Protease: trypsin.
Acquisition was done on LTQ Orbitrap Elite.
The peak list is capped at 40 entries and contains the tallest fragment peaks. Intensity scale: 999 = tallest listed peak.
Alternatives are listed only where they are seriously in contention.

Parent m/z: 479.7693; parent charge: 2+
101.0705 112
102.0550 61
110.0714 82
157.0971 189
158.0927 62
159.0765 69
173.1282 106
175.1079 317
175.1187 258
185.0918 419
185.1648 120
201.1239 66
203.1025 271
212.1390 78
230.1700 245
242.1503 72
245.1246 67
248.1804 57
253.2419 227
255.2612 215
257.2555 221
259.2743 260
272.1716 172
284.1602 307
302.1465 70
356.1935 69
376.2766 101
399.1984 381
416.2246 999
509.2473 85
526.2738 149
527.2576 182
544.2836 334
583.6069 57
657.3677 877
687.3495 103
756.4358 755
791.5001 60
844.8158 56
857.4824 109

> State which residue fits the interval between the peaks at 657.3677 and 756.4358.
Here the gap is 99.0681, a match for valine (V) with its residue mass of 99.0684.

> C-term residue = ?
The residue is arginine (R).

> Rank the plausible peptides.
TTVLQPGSR, high, 99%

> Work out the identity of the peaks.
y1 175.1187, y4 416.2246, y5 544.2836, y6 657.3677, y7 756.4358, y8 857.4824, b2 203.1025, y1-NH3 158.0927, y2-NH3 245.1246, y3-NH3 302.1465, y4-NH3 399.1984, y5-H2O 526.2738, y5-NH3 527.2576, b2-H2O 185.0918, b3-H2O 284.1602, a2 175.1079, internal-TV-CO 173.1282, internal-TV 201.1239, internal-LQ 242.1503, imm. Q 101.0705

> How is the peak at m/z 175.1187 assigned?
The ion observed at m/z 175.1187 is y1. It represents the last residue (R), charge 1+.

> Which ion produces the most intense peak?
The ion observed at m/z 416.2246 is y4. It represents the last 4 residues (PGSR), charge 1+.

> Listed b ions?
b2.